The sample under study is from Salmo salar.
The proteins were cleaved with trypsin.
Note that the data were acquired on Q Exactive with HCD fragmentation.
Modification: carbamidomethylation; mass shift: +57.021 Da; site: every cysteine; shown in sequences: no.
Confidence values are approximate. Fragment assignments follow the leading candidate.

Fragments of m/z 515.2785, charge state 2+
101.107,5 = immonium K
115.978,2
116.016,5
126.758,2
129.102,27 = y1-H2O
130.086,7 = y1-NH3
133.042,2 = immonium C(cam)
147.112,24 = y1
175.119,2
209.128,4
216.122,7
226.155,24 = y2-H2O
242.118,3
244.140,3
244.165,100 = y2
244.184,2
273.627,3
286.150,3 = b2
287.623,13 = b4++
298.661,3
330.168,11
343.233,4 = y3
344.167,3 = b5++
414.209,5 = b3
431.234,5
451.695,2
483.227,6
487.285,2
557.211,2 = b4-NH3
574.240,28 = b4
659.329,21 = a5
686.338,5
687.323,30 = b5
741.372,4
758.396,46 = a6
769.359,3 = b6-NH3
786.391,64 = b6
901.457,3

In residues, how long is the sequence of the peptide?
Its length is 8 residues.

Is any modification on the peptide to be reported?
No, there is none to report.

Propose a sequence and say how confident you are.
1. REQCIVPK (prob. 99%)

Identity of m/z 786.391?
m/z 786.391 is due to b6, that is, the first 6 residues (REQCIV), charge 1+.